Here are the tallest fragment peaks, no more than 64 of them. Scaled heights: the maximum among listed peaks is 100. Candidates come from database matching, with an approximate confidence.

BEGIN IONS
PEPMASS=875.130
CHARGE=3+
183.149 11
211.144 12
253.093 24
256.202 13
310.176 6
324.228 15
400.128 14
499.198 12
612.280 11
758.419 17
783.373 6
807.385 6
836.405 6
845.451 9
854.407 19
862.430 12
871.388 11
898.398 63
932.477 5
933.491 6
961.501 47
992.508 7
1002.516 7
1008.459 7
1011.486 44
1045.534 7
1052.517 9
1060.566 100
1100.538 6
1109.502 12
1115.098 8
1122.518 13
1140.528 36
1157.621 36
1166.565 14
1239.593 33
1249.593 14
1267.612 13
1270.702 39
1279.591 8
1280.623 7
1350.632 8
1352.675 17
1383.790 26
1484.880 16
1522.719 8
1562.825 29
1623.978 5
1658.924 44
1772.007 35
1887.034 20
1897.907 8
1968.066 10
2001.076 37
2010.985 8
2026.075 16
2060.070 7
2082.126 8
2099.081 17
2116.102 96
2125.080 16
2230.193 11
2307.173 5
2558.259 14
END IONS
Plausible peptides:
1) FMETVAQFERILNDSGLIRLNR with an M+1 precursor: less likely
Neutral mass: 2622.368 Da (M+1 peak)
Matched peaks:
| m/z | ion |
|---|---|
| 807.39 | b7 |
| 1157.62 | y10 |
| 1239.59 | b10 |
| 1270.70 | y11 |
| 1352.68 | b11 |
| 1383.79 | y12 |

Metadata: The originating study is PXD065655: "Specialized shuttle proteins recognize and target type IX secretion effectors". The material is from Flavobacterium johnsoniae. Experimental condition: strain: CJ1827 (streptomycin-resistant derivative of ATCC 17061); material: cell lysate; medium: Casitone Yeast Extract (CYE); extract: anti-GFP co-immunoprecipitation after DSSO cross-linking. Protein cleavage by trypsin. Mass spectrometer: Q Exactive Plus. Fragment peaks have been charge-reduced to 1+ wherever their charge could be determined.